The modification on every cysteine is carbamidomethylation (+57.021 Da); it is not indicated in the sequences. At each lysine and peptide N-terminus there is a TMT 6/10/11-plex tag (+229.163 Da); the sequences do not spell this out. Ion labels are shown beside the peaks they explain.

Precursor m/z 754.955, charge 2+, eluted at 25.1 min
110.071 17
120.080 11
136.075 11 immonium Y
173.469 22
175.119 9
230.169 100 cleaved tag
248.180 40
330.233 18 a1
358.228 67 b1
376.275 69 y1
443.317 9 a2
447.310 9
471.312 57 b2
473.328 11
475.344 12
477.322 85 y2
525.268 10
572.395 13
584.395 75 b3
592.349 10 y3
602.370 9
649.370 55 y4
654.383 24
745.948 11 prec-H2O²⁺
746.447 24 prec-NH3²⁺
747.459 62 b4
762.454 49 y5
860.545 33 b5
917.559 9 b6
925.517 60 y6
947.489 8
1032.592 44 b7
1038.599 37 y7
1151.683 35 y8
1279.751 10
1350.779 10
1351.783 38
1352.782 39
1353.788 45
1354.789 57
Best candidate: QLLYIGDTK
Certainty: 0.99
Other contenders: none in contention
Modified residues: only the fixed ones; Elemental formula: C64[13C]8H119N13[15N]2O19; Bond coverage: 8 of 8; Taxon: Chaetomium thermophilum; Neutral mass: 1507.895 Da; Residues whose order the peaks leave open: none

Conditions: The sample was prepared from Thermochaetoides thermophila. Experimental condition: strain: CGMCC 3.17990; material: mycelium; medium: CCM medium; time: 3 days growth; temperature: 30, 50 and 55 °C mixed in one TMT set; fraction: 8. Digest: trypsin. Fragment spectra were generated by HCD and measured on Q Exactive Plus.